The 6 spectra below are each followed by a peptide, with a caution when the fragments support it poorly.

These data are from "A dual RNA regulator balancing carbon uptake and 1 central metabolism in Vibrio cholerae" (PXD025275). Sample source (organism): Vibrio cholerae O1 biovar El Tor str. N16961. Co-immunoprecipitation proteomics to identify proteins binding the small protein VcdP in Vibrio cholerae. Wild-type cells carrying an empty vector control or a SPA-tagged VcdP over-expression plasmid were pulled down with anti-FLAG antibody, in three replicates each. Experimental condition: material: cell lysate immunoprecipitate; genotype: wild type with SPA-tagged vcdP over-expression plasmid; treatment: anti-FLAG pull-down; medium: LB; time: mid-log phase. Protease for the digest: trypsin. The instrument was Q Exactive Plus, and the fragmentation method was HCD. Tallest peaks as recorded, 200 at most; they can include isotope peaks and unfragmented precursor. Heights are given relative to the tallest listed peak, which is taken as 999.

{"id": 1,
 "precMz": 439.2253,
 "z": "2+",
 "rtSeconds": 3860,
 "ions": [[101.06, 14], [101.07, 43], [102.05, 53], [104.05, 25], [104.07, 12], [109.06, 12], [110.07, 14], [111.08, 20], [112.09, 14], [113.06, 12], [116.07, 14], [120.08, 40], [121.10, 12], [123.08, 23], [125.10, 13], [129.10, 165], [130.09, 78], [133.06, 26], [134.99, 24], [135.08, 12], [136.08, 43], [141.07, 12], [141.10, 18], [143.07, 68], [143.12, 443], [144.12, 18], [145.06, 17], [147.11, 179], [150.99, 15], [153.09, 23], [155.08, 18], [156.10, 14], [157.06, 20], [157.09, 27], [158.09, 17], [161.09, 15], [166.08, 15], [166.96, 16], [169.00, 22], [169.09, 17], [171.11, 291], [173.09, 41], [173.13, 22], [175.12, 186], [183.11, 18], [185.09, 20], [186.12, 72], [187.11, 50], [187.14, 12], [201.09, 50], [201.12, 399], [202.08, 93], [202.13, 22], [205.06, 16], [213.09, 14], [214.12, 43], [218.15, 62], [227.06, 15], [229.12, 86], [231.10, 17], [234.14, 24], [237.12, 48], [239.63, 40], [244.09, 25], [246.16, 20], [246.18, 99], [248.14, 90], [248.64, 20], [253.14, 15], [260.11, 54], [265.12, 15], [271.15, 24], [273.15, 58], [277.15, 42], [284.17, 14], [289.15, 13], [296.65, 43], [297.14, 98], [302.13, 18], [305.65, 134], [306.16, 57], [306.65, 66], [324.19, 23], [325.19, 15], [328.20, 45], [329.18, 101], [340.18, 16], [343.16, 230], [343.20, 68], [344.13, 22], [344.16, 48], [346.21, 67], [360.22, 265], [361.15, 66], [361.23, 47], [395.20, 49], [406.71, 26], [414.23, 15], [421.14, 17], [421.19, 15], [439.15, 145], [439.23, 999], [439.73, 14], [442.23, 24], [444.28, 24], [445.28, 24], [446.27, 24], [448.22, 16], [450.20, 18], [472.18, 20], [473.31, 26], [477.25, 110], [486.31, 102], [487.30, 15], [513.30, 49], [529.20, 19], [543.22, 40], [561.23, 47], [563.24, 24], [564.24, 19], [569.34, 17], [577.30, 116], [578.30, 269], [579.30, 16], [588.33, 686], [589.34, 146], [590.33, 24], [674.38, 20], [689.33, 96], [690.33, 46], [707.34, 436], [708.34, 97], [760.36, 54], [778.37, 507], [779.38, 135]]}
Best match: VAETMQAK
Reliability: firm
Modified residues: none
Cleavages seen: 7 of 7
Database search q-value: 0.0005
Taxon: Vibrio cholerae
Peaks accounted for: 101.07: Imm-Q, 102.05: Imm-E, 104.05: Imm-M, 129.10: y1-H2O, 130.09: y1-NH3, 143.12: a2, 144.12: a2 isotope, 147.11: y1, 171.11: b2, 173.09: internal AE-CO, 201.09: internal AE, 201.12: y2-NH3, 202.13: y2-NH3 isotope, 213.09: internal ET-H2O, 218.15: y2, 231.10: internal ET, 260.11: internal MQ, 302.13: internal AET, 328.20: y3-H2O, 329.18: y3-NH3, 346.21: y3, 361.15: internal TMQ, 477.25: y4, 578.30: y5, 579.30: y5 isotope, 689.33: y6-H2O, 690.33: y6-H2O isotope, 707.34: y6, 708.34: y6 isotope, 760.36: y7-H2O, 778.37: y7, 779.38: y7 isotope

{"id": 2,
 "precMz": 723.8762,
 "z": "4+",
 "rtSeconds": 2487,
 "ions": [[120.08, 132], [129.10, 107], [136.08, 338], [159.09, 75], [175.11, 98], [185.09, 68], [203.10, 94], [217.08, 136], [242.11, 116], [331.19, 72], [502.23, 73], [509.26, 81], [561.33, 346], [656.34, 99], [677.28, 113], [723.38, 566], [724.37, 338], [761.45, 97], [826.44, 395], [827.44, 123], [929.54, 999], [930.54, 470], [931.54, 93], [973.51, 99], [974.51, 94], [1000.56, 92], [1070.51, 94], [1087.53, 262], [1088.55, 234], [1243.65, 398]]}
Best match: TDETMVVTAAGYAQVIQNAPASISVISR
Reliability: tentative
Peaks accounted for: 136.08: Imm-Y, 217.08: b2, 561.33: y5, 677.28: b6, 761.45: y7, 929.54: y9, 930.54: y9 isotope, 931.54: y9 2nd isotope, 1000.56: y10

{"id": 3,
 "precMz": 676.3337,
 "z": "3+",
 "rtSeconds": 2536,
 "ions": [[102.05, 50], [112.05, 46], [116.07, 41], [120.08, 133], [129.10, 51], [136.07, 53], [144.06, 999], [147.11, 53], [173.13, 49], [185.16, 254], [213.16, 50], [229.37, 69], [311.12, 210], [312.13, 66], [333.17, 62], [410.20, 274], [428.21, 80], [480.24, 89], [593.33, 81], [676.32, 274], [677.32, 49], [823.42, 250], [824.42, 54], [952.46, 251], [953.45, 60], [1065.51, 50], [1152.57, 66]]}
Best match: VLSDMSELSLETELFGEK
Reliability: good
Modified residues: none
Cleavages seen: 8 of 17
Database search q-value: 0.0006
Taxon: Vibrio cholerae
Peaks accounted for: 102.05: Imm-E, 120.08: Imm-F, 129.10: y1-H2O, 147.11: y1, 185.16: a2, 213.16: b2, 333.17: y3, 480.24: y4, 593.33: y5, 823.42: y7, 824.42: y7 isotope, 952.46: y8, 1152.57: y10

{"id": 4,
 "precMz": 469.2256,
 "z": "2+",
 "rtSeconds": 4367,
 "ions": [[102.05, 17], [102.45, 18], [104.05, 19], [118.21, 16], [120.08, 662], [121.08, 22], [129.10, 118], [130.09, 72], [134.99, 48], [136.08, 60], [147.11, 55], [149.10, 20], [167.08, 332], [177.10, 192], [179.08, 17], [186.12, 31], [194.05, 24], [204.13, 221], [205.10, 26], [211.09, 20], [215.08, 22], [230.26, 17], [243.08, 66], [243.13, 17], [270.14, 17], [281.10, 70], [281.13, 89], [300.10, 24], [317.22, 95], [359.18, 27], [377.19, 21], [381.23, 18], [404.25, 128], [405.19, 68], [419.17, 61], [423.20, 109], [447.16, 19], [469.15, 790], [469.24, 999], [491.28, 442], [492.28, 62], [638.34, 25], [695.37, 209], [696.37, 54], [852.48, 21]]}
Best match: [Gln->pyro-Glu]-QMGFSSLGK
Reliability: firm
Modified residues: cyclisation to pyroglutamate on the N-terminus
Cleavages seen: 7 of 8
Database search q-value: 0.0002
Taxon: Vibrio cholerae
Peaks accounted for: 104.05: Imm-M, 120.08: Imm-F, 121.08: Imm-F isotope, 129.10: y1-H2O, 130.09: y1-NH3, 147.11: y1, 177.10: internal GF-CO, 186.12: y2-H2O, 204.13: y2, 205.10: internal GF, 215.08: a2, 243.08: b2, 300.10: b3, 317.22: y3, 404.25: y4, 405.19: y8-NH3++, 419.17: a4, 447.16: b4, 491.28: y5, 492.28: y5 isotope, 638.34: y6, 695.37: y7, 696.37: y7 isotope

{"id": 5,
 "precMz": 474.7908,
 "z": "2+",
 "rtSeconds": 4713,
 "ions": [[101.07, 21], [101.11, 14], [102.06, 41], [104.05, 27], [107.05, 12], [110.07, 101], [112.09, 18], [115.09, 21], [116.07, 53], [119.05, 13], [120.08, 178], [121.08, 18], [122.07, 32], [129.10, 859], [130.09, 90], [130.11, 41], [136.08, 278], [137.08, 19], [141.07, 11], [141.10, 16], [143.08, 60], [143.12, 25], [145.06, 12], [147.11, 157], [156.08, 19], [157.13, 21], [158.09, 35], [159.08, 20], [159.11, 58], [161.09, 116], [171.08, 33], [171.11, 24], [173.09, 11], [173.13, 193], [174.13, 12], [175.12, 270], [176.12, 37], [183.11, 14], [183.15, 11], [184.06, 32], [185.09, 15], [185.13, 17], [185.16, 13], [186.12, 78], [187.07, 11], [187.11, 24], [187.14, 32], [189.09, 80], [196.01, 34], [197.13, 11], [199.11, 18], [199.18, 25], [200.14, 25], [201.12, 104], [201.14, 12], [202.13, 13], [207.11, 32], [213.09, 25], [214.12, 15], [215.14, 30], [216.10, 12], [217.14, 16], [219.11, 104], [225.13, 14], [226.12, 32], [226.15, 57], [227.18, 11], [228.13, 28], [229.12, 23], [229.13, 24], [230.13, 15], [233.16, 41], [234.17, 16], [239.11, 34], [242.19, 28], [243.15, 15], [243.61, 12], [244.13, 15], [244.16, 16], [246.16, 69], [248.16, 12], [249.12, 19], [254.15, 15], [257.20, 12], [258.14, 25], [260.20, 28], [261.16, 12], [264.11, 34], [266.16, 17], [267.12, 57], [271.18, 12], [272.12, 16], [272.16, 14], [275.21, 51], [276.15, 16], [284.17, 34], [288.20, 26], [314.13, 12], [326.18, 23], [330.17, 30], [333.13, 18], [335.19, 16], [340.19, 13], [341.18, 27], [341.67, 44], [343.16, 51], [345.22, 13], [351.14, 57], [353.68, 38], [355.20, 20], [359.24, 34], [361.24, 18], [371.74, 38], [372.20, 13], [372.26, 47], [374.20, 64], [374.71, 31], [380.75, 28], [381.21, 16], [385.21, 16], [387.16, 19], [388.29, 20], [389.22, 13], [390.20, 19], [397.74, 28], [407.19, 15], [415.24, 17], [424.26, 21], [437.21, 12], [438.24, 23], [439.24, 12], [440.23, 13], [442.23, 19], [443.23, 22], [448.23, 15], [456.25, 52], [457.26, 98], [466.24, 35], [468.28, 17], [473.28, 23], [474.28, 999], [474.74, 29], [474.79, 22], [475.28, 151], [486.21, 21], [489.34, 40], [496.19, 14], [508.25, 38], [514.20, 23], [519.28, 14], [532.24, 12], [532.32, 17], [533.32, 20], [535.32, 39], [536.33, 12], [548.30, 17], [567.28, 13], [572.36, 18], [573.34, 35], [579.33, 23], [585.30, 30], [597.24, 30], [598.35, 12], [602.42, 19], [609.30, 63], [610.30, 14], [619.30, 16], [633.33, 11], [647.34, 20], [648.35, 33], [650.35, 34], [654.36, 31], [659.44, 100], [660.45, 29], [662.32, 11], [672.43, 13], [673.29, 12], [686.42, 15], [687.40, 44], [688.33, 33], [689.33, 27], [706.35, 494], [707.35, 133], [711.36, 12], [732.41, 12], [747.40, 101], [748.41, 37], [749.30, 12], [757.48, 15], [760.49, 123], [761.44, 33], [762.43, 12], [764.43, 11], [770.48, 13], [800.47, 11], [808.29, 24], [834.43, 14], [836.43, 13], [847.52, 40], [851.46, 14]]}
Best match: TSTGLTLKK
Reliability: firm
Modified residues: none
Cleavages seen: 8 of 8
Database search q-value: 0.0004
Taxon: Vibrio cholerae
Peaks accounted for: 101.11: Imm-K, 129.10: y1-H2O, 130.09: y1-NH3, 130.11: y1-H2O isotope, 147.11: y1, 161.09: a2, 171.08: b2-H2O, 189.09: b2, 257.20: y2-H2O, 272.12: b3-H2O, 275.21: y2, 371.74: y7-H2O++, 380.75: y7++, 388.29: y3, 424.26: y8++, 442.23: b5-H2O, 474.79: p++, 489.34: y4, 602.42: y5, 659.44: y6, 660.45: y6 isotope, 760.49: y7, 847.52: y8

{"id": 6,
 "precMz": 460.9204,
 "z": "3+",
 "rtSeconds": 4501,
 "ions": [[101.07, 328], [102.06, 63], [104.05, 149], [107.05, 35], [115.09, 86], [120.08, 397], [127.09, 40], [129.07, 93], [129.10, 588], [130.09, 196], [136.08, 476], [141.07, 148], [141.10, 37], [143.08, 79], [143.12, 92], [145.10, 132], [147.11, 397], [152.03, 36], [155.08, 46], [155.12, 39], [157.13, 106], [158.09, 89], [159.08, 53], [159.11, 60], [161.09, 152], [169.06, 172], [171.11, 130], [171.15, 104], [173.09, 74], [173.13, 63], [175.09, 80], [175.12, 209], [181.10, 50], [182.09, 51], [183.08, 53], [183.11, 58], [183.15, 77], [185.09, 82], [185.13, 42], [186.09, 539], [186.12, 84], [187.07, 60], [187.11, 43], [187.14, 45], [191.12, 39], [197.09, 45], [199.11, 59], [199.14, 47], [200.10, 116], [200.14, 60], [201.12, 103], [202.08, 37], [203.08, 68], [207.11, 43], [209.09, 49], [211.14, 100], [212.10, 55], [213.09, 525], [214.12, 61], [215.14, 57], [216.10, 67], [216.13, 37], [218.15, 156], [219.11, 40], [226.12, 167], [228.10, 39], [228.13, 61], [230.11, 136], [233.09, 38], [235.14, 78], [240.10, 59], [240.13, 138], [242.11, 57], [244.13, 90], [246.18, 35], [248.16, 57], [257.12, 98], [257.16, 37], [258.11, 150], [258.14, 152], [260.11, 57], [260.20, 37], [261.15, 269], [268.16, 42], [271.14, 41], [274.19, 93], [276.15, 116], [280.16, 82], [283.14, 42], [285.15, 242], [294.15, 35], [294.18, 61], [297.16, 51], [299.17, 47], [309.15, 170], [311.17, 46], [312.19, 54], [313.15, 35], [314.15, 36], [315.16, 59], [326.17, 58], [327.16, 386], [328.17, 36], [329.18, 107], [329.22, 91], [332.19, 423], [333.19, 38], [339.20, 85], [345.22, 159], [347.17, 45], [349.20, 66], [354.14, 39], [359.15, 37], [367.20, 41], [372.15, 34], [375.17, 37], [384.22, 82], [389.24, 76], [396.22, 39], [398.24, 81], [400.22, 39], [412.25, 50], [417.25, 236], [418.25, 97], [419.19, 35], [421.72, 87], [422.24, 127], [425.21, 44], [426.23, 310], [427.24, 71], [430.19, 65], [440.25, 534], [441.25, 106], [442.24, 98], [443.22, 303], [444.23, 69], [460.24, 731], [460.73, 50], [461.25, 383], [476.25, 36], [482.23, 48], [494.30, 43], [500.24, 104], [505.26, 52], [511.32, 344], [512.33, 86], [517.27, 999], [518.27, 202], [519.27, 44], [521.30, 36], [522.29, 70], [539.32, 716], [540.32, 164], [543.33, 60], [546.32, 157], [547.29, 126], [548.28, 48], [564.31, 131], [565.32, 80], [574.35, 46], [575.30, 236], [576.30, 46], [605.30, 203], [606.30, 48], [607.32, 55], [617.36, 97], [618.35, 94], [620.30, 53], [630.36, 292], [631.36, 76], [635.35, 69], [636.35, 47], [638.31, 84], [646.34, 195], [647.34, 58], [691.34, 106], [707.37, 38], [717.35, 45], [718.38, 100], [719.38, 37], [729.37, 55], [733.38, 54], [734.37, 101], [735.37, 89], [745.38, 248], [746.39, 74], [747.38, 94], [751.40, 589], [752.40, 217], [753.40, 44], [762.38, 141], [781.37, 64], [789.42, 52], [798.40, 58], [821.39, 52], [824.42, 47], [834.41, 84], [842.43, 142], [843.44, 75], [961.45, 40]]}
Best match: LPTQVPDIGQANK
Reliability: firm
Modified residues: none
Cleavages seen: 10 of 12
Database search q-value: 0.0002
Taxon: Vibrio cholerae
Peaks accounted for: 101.07: Imm-Q, 129.10: y1-H2O, 130.09: y1-NH3, 147.11: y1, 183.15: a2, 211.14: b2, 244.13: y2-NH3, 257.12: internal GQA, 261.15: y2, 294.18: b3-H2O, 299.17: internal IGQ, 309.15: internal PTQ-H2O, 311.17: internal TQV-H2O, 312.19: b3, 315.16: y3-NH3, 327.16: internal PTQ, 328.17: internal PTQ isotope, 329.18: internal TQV, 332.19: y3, 333.19: y3 isotope, 412.25: a4, 421.72: y8++, 422.24: b4-H2O, 426.23: internal PTQV, 427.24: internal PTQV isotope, 440.25: b4, 441.25: b4 isotope, 442.24: y4-H2O, 443.22: y4-NH3, 444.23: y4-NH3 isotope, 500.24: y5-NH3, 511.32: a5, 512.33: a5 isotope, 517.27: y5, 518.27: y5 isotope, 521.30: b5-H2O, 522.29: b5-NH3, 539.32: b5, 540.32: b5 isotope, 630.36: y6, 631.36: y6 isotope, 638.31: internal PTQVPD, 733.38: b7-H2O, 734.37: b7-NH3, 735.37: b7-NH3 isotope, 745.38: y7, 746.39: y7 isotope, 751.40: b7, 752.40: b7 isotope, 753.40: b7 2nd isotope, 824.42: y8-H2O, 842.43: y8, 843.44: y8 isotope